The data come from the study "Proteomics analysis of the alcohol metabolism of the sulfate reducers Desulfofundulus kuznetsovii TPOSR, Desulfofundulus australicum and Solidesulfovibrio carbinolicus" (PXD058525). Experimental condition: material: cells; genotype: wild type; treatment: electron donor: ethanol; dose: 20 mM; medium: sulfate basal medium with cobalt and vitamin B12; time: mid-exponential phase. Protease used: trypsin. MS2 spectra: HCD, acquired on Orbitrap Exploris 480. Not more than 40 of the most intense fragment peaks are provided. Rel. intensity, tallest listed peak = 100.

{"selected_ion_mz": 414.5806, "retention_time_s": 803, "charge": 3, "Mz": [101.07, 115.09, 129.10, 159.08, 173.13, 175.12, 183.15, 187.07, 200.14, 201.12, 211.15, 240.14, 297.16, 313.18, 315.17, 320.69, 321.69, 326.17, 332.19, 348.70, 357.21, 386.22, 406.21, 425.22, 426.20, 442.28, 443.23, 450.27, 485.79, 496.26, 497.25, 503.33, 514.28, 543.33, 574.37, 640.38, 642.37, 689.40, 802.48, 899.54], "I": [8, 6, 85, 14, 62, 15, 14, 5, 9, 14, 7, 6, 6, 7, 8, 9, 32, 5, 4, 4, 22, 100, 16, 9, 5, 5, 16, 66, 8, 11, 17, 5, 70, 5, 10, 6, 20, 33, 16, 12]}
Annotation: y(1) 175.12 | y(4) 503.33 | y(5) 574.37 | y(6) 689.40 | y(7) 802.48 | y(8) 899.54 | y(8)²⁺ 450.27 | y(9)²⁺ 485.79 | b(2) 201.12 | a(2) 173.13 | int AAP 240.14 | int PLD 326.17
Proposed sequence: TVAAPLDATVKR
Posterior probability: 99%
Modifications: none
Calculated mass: 1240.7139 Da
Explained intensity: 33%
Backbone bonds with an ion: 8 of 11
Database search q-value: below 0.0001